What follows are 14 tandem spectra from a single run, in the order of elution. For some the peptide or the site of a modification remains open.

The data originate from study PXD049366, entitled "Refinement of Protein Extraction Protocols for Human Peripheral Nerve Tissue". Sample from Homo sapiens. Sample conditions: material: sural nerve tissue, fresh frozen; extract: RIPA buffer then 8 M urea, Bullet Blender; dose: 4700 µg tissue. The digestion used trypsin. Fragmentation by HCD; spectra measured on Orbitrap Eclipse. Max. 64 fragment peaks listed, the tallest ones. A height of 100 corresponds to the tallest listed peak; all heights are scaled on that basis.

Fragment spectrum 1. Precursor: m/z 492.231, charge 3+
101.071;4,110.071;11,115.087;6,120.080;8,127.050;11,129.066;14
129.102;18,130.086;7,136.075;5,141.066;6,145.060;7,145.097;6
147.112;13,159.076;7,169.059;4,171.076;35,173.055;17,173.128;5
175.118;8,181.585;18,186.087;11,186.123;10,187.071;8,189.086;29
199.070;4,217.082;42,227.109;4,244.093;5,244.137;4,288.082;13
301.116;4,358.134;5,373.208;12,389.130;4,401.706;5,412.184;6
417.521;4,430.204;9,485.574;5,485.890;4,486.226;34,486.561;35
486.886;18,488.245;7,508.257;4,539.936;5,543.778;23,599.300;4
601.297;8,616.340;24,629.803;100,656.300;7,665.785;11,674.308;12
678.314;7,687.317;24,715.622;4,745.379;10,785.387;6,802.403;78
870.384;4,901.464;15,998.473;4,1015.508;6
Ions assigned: 129.10 (y1-H2O); 130.09 (y1-NH3); 145.06 (int(DG-CO)); 147.11 (y1); 159.08 (int(DA-CO)); 173.06 (int(DG)); 186.09 (int(AN)); 187.07 (int(DA)); 189.09 (a2); 199.07 (b2-H2O); 217.08 (b2); 244.09 (int(GDA)); 288.08 (int(DGD)); 301.12 (int(DAN)); 358.13 (int(GDAN)); 373.21 (y3); 389.13 (b4); 401.71 (y7^2+); 430.20 (int(GESR)); 486.23 (p-H2O^3+); 486.56 (p-NH3^3+); 508.26 (y9^2+); 543.78 (y10^2+); 601.30 (y11^2+); 616.34 (y5); 629.80 (y12^2+); 678.31 (y13-H2O^2+); 687.32 (y13^2+); 745.38 (y6); 785.39 (y7-NH3); 802.40 (y7); 901.46 (y8); 998.47 (y9-NH3); 1015.51 (y9)
What it could be:
#1 TDGDANVGESRPEK, secure
Modifications: none
Monoisotopic mass: 1473.6696 Da
Intensity explained: 70%
Protein match: Inter-alpha-trypsin inhibitor heavy chain H3 (ITIH3, Q06033)
Neutral mass: 1473.671 Da
Order not shown by the fragments: S10-R11, P12-E13

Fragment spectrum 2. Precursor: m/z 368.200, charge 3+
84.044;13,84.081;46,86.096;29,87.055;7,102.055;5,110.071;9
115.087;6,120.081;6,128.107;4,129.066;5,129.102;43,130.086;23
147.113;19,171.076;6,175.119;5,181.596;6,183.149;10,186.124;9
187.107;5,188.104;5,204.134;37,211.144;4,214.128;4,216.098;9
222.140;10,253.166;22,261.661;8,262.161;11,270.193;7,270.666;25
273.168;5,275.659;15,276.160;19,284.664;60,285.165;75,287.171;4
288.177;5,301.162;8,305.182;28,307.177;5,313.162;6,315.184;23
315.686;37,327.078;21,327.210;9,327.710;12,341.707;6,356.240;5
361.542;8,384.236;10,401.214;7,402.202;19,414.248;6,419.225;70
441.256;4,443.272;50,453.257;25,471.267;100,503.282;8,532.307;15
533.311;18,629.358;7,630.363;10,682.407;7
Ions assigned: 84.04 (imm E-H2O); 84.08 (imm K-NH3); 86.10 (imm L/I); 102.06 (imm E); 129.10 (y1-H2O); 130.09 (y1-NH3); 147.11 (y1); 214.13 (b2); 273.17 (a3); 301.16 (b3); 414.25 (b4); 443.27 (a5); 453.26 (b5-H2O); 471.27 (b5); 503.28 (y4)
What it could be:
#1 RGSIGEN(deam)QIK, favoured
#2 RGSIGENQ(deam)IK, outside chance
Protein match: Isoform 4 of Caldesmon (CALD1, Q05682-4)
Neutral mass: 1101.578 Da

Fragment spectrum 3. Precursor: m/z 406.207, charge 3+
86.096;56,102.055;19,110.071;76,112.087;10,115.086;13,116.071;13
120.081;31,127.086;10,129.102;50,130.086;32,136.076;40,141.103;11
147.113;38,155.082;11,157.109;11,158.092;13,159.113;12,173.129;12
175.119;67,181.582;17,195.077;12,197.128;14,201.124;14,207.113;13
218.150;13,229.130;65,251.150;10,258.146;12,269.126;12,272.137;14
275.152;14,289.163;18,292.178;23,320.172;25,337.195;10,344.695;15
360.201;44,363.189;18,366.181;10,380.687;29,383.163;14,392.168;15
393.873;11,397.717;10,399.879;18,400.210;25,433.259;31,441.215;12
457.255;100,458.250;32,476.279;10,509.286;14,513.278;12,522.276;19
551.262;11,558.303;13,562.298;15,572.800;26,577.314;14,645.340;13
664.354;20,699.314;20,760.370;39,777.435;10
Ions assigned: 86.10 (imm L/I); 102.06 (imm E); 112.09 (imm R-NH3); 136.08 (imm Y); 157.11 (y1-H2O); 158.09 (y1-NH3); 175.12 (y1); 195.08 (int(D(-h2o)P)); 229.13 (y4^2+); 269.13 (y5-NH3^2+); 272.14 (y2-NH3); 289.16 (y2); 292.18 (a2); 320.17 (b2); 360.20 (y3); 380.69 (b6^2+); 400.21 (p-H2O^3+); 433.26 (b3); 457.26 (y4); 562.30 (b4); 645.34 (b5-H2O); 760.37 (b6)
What it could be:
#1 RYIETD(-h2o)PANR, uncertain
#2 RYIET(-h2o)DPANR, outside chance
Neutral mass: 1215.599 Da

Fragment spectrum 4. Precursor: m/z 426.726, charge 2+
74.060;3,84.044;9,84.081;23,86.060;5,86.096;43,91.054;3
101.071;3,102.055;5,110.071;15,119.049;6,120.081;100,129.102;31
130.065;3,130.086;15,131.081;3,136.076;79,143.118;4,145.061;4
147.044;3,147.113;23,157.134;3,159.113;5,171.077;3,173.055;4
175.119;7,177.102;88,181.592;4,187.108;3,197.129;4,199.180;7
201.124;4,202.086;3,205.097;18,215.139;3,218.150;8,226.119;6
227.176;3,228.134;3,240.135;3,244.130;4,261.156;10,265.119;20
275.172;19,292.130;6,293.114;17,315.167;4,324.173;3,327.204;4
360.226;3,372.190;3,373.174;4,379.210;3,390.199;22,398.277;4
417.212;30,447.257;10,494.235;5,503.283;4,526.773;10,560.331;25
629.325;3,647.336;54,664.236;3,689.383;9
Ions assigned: 84.08 (imm K-NH3); 86.10 (imm L/I); 129.10 (y1-H2O); 130.09 (y1-NH3); 136.08 (imm Y); 147.11 (y1); 244.13 (y2-NH3); 261.16 (y2); 265.12 (a2); 293.11 (b2); 360.23 (y3); 447.26 (y4); 689.38 (y6)
What it could be:
#1 YQ(deam)ISVNK, probable
Modifications: deamidation on Q2
Monoisotopic mass: 851.4389 Da
Intensity explained: 34%
Protein match: Fibrinogen beta chain (FGB, P02675)
Neutral mass: 851.437 Da
Order not shown by the fragments: none

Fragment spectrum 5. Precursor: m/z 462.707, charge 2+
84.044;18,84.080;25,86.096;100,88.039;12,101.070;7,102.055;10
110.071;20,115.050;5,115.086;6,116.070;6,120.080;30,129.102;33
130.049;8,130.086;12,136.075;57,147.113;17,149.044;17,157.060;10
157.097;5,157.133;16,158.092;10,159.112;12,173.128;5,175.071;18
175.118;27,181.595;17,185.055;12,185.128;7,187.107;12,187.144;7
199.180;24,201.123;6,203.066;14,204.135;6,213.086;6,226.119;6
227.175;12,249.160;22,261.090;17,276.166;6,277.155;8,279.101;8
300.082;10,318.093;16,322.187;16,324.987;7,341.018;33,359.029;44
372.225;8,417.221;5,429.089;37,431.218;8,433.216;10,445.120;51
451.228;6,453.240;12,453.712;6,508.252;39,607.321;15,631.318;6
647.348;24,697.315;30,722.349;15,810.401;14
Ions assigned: 84.04 (imm E-H2O); 88.04 (a1); 102.06 (imm E); 120.08 (imm F); 158.09 (y1-NH3); 175.07 (a2); 175.12 (y1); 185.06 (b2-H2O); 203.07 (b2); 300.08 (b3-H2O); 318.09 (b3); 322.19 (y2); 433.22 (y3-H2O); 451.23 (y3); 508.25 (y4); 607.32 (y5); 722.35 (y6)
What it could be:
#1 DSDVGEFR, secure
Modifications: none
Monoisotopic mass: 923.3985 Da
Intensity explained: 26%
Neutral mass: 923.399 Da
Order not shown by the fragments: D1-S2

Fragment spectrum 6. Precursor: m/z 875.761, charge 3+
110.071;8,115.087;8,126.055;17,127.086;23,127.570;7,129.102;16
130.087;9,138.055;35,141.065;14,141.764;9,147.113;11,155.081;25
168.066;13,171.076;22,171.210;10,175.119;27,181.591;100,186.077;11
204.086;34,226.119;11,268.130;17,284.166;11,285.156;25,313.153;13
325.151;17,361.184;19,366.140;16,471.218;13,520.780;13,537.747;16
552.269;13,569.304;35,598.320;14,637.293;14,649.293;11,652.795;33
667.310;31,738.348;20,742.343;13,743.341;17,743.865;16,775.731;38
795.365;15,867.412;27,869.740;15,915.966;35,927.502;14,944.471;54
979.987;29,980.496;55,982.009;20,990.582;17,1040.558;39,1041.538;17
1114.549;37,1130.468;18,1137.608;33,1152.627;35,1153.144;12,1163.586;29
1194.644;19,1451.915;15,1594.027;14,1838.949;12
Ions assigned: 175.12 (y1); 226.12 (int(AGP)); 268.13 (int(GPP(ox))); 285.16 (int(QGV)); 313.15 (int(SGPA)); 325.15 (int(GGPP(ox))); 361.18 (y3); 520.78 (y10^2+); 569.30 (y11^2+); 649.29 (b8-H2O); 667.31 (b8); 738.35 (b9); 795.37 (b10); 915.97 (y20^2+); 927.50 (y9); 944.47 (y21^2+); 979.99 (y22^2+); 980.50 (y22^2+ isotope); 1040.56 (y10); 1114.55 (y25^2+); 1137.61 (y11); 1194.64 (y12)
What it could be:
#1 GEGGPP(ox)GVAGPP(ox)GGSGPAGPP(ox)GPQGVKGER, outside chance
Neutral mass: 2624.261 Da

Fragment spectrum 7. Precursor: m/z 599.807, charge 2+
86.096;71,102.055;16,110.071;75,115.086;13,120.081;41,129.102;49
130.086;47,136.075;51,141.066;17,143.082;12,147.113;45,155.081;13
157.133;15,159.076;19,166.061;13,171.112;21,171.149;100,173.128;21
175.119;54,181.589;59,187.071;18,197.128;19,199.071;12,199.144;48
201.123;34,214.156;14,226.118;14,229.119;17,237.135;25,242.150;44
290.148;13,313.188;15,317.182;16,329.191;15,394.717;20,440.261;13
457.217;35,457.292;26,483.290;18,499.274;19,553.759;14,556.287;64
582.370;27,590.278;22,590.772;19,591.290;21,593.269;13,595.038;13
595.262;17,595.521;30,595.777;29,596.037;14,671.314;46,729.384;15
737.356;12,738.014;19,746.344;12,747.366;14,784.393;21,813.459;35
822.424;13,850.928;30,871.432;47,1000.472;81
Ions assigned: 86.10 (imm L/I); 102.06 (imm E); 171.15 (a2); 175.12 (y1); 199.14 (b2); 457.22 (y4); 556.29 (y5); 591.29 (p-NH3^2+); 671.31 (y6); 784.39 (y7); 871.43 (y8); 1000.47 (y9)
What it could be:
#1 VVESLDVGQD(-h2o)R, favoured
Neutral mass: 1197.599 Da

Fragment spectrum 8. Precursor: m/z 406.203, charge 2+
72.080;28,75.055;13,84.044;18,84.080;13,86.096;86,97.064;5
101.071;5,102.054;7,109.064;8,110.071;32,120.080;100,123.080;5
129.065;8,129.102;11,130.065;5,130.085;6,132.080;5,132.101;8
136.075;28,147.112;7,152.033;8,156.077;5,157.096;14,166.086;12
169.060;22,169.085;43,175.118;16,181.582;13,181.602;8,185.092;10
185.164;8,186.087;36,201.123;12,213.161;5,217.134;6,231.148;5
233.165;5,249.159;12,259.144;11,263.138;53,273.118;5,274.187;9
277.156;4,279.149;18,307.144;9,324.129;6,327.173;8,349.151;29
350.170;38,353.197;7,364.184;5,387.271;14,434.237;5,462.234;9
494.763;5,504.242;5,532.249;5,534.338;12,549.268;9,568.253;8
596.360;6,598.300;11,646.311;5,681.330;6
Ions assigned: 84.04 (imm Q-NH3); 86.10 (imm L/I); 101.07 (imm Q); 120.08 (imm F); 136.08 (imm Y); 157.10 (int(SP-CO)); 166.09 (y1); 169.06 (b2-NH3); 185.09 (int(SP)); 186.09 (b2); 201.12 (int(IS)); 249.16 (int(YI-CO)); 263.14 (y2); 277.16 (int(YI)); 349.15 (b3); 350.17 (y3); 364.18 (int(YIS)); 434.24 (a4); 462.23 (b4); 549.27 (b5)
What it could be:
#1 GQYISPF, probable
Modifications: none
Monoisotopic mass: 810.3912 Da
Intensity explained: 54%
Protein match: Inorganic pyrophosphatase (PPA1, Q15181)
Neutral mass: 810.391 Da
Order not shown by the fragments: G1-Q2

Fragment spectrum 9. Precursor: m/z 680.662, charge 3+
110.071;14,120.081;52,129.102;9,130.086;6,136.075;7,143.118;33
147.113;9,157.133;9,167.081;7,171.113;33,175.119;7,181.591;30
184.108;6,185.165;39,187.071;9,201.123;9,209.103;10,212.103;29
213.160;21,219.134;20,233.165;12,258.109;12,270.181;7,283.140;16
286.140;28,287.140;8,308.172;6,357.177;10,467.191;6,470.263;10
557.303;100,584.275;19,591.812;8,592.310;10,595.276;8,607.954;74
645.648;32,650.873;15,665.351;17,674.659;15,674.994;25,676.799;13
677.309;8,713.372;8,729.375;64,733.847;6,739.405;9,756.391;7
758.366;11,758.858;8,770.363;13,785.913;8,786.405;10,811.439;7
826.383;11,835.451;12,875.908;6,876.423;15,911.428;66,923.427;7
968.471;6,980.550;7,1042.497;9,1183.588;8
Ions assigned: 110.07 (imm H); 143.12 (a2); 171.11 (b2); 201.12 (y2-H2O); 219.13 (y2); 258.11 (int(ADA)); 283.14 (int(PNA)); 286.14 (b3); 308.17 (int(VAH)); 357.18 (b4); 467.19 (int(HVDD)); 470.26 (b5); 674.66 (p-H2O^3+); 674.99 (p-NH3^3+); 756.39 (b8); 770.36 (b15^2+); 875.91 (b17^2+); 911.43 (b18^2+)
What it could be:
#1 VADALTNAVAHVDDM(ox)PNALS, probable
Modifications: oxidation on M15
Monoisotopic mass: 2038.9630 Da
Intensity explained: 30%
Protein match: Hemoglobin subunit alpha (HBA1, P69905)
Neutral mass: 2038.964 Da
Order not shown by the fragments: V1-A2, T6-A8, V9-M15, P16-N17, L19-S20

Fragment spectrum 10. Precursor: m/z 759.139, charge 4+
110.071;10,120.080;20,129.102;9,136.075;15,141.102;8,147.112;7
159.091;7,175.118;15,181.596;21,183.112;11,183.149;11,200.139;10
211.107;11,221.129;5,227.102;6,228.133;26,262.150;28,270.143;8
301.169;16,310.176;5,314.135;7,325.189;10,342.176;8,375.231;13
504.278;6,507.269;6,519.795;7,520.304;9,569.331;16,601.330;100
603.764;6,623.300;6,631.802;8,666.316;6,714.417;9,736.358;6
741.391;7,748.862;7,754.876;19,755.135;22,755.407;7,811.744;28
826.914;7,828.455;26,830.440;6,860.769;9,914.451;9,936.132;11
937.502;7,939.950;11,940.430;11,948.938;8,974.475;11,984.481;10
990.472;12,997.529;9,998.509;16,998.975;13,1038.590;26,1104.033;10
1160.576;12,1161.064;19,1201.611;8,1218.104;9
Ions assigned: 110.07 (imm H); 120.08 (imm F); 136.08 (imm Y); 175.12 (y1); 200.14 (a2); 211.11 (b2-NH3); 227.10 (int(PE)); 228.13 (b2); 301.17 (y5^2+); 314.14 (int(PES)); 342.18 (b3); 375.23 (y3); 504.28 (y4); 519.80 (y9^2+); 569.33 (y10^2+); 601.33 (y5); 714.42 (y6); 754.88 (p-NH3^4+); 828.46 (y7); 936.13 (y24^3+); 939.95 (b16-H2O^2+); 940.43 (b16-NH3^2+); 948.94 (b16^2+); 1038.59 (y9); 1160.58 (b20^2+)
What it could be:
#1 LNNLTFLYLDHNALESVPLNLPESLR with a calcium ion in place of two protons (+37.947 Da) (unlocalised), uncertain
Neutral mass: 3032.527 Da

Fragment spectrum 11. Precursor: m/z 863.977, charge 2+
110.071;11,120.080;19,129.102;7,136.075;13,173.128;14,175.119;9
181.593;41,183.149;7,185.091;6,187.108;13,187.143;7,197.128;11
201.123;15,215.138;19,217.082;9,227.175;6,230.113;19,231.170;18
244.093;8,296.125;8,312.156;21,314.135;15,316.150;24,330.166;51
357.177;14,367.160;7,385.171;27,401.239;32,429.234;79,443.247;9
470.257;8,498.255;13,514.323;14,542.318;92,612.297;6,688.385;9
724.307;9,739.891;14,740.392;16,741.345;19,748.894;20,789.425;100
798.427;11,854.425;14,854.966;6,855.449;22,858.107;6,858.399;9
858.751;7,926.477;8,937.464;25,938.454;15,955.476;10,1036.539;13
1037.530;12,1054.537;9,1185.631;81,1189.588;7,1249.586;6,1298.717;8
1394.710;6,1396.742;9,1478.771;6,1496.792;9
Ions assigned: 187.14 (a2); 197.13 (b2-H2O); 215.14 (b2); 231.17 (y2); 296.13 (int(PSE-H2O)); 312.16 (b3-H2O); 314.14 (int(PSE)); 316.15 (int(TDV)); 330.17 (b3); 357.18 (int(INE)); 385.17 (int(PSEA)); 401.24 (a4); 429.23 (b4); 443.25 (int(ELTV)); 470.26 (int(INEL)); 498.26 (int(PSEAI)); 514.32 (a5); 542.32 (b5); 612.30 (int(PSEAIN)); 688.39 (y6); 854.97 (p-H2O^2+); 855.45 (b8); 926.48 (b9); 1185.63 (y11); 1298.72 (y12); 1478.77 (b14-H2O); 1496.79 (b14)
What it could be:
#1 ITDVIPSEAINELTVL, secure
Modifications: none
Monoisotopic mass: 1725.9400 Da
Intensity explained: 53%
Protein match: Antithrombin-III (SERPINC1, P01008)
Neutral mass: 1725.939 Da
Order not shown by the fragments: I1-T2, P6-E8, N11-T14, V15-L16

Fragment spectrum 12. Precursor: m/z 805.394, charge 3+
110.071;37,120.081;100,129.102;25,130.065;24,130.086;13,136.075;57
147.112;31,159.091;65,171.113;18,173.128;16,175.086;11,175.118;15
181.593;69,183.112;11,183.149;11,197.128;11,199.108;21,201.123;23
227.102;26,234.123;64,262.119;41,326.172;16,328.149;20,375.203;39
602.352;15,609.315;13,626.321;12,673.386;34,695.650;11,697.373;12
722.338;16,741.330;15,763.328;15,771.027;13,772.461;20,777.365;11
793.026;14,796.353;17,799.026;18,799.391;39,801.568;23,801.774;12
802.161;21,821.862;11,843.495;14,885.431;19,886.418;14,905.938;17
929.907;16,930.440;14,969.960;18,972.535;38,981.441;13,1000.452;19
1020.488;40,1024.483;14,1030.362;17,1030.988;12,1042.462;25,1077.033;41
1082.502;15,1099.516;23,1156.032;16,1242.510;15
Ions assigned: 120.08 (imm F); 129.10 (y1-H2O); 130.09 (y1-NH3); 147.11 (y1); 234.12 (a2); 262.12 (b2); 375.20 (b3); 602.35 (y5); 673.39 (y6); 741.33 (b6); 772.46 (y7); 799.39 (p-H2O^3+); 843.50 (y8); 905.94 (y17^2+); 969.96 (y18^2+); 972.54 (y9); 1020.49 (y19^2+); 1077.03 (y20^2+); 1242.51 (b11)
What it could be:
#1 NFLTQDSADLDSIEAVANEVLK with a sodium ion in place of a proton (+21.982 Da); the site is not settled, probable
Protein match: Laminin subunit beta-1 (LAMB1, P07942)
Neutral mass: 2413.160 Da

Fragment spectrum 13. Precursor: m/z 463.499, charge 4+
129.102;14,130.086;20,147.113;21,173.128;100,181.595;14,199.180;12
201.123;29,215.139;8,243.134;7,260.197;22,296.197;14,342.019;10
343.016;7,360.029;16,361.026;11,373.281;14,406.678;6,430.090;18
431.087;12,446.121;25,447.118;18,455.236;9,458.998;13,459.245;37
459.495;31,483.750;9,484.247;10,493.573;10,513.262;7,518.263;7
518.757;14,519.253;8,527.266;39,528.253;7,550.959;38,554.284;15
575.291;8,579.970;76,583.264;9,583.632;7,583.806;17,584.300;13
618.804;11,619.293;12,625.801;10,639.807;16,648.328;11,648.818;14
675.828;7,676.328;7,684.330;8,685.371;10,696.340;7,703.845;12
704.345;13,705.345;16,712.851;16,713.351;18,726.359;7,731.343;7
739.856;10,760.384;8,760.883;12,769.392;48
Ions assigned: 129.10 (y1-H2O); 130.09 (y1-NH3); 147.11 (y1); 173.13 (a2); 201.12 (b2); 215.14 (int(LE-CO)); 243.13 (int(LE)); 260.20 (y2); 296.20 (b3-H2O); 373.28 (y3); 459.00 (p-H2O^4+); 459.25 (p-NH3^4+); 459.50 (p-NH3^4+ isotope); 483.75 (y8^2+); 484.25 (y8^2+ isotope); 518.26 (y9-H2O^2+); 518.76 (y9-NH3^2+); 527.27 (y9^2+); 575.29 (y10-NH3^2+); 583.81 (y10^2+); 648.33 (y11^2+); 685.37 (b6); 703.85 (y12-H2O^2+); 704.35 (y12-H2O^2+ isotope); 712.85 (y12^2+); 713.35 (y12^2+ isotope); 760.38 (y13-H2O^2+); 760.88 (y13-NH3^2+); 769.39 (y13^2+)
What it could be:
#1 LSLLEELSLAENQLLK plus a calcium ion in place of two protons (+37.947 Da), site not determined, probable
Protein match: Mimecan (OGN, P20774)
Neutral mass: 1849.967 Da

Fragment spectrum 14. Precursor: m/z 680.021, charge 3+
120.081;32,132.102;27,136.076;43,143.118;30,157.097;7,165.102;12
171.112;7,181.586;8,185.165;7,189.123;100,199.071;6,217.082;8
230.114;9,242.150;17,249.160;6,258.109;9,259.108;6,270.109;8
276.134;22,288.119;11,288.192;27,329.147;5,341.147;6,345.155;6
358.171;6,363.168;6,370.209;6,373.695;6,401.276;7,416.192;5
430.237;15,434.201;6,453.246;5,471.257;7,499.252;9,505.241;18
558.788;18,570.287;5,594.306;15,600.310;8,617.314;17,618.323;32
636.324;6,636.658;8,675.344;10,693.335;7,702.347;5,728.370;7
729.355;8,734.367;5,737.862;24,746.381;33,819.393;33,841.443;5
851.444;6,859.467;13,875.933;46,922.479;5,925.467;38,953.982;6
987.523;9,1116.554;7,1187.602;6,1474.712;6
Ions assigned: 120.08 (imm F); 132.10 (y1); 136.08 (imm Y); 157.10 (int(VG)); 171.11 (y2-H2O); 189.12 (y2); 199.07 (int(SE-H2O)); 217.08 (int(SE)); 230.11 (int(SAA)); 242.15 (int(LQ)); 258.11 (int(QE)); 259.11 (b2-NH3); 270.11 (int(EAS-H2O)); 276.13 (b2); 288.12 (int(EAS)); 288.19 (y3); 329.15 (int(QEA)); 345.16 (b3-H2O); 358.17 (int(QSAA)); 363.17 (b3); 370.21 (int(GALQ)); 401.28 (y4); 416.19 (b4-H2O); 434.20 (b4); 505.24 (b5); 600.31 (b6-H2O); 618.32 (b6); 675.34 (b7); 728.37 (b8-H2O); 729.36 (b8-NH3); 746.38 (b8); 841.44 (b9-H2O); 851.44 (y8); 859.47 (b9); 922.48 (y9); 987.52 (b10); 1116.55 (b11); 1187.60 (b12); 1474.71 (b15)
What it could be:
#1 FQSAAIGALQEASEAYLVGL, secure
Modifications: none
Monoisotopic mass: 2037.0419 Da
Intensity explained: 62%
Protein match: Histone H3.3 (H3-3A, P84243)
Neutral mass: 2037.041 Da
Order not shown by the fragments: F1-Q2, S13-A15